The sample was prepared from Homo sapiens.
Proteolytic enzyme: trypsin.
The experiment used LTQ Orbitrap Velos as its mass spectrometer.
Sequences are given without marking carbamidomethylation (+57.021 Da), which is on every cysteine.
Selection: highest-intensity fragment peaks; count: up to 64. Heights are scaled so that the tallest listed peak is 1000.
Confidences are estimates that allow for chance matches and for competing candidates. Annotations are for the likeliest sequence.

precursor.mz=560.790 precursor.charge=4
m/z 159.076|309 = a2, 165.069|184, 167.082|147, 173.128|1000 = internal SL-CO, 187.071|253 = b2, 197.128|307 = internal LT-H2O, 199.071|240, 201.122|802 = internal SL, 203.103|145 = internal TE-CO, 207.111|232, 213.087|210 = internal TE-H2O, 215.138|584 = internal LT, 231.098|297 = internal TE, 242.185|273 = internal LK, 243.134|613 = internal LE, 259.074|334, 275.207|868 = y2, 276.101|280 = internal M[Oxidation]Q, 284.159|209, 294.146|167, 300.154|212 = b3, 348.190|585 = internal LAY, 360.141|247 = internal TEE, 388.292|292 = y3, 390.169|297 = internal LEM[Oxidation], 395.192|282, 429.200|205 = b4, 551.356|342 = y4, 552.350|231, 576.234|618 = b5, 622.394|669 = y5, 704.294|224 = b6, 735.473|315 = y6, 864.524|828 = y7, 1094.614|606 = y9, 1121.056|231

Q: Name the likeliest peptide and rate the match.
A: ADLEM[Oxidation]QIESLTEELAYLKK
Est. probability: 0.99

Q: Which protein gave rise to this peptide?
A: Keratin, type I cytoskeletal 10 (KRT10, P13645), residues 267 to 285.

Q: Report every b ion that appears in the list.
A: b2, b3, b4, b5 and b6.

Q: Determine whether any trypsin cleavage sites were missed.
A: Yes: after K18 (1 in all).

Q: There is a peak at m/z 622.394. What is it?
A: You are looking at y5 at m/z 622.394, which corresponds to the last 5 residues (AYLKK), charge 1+.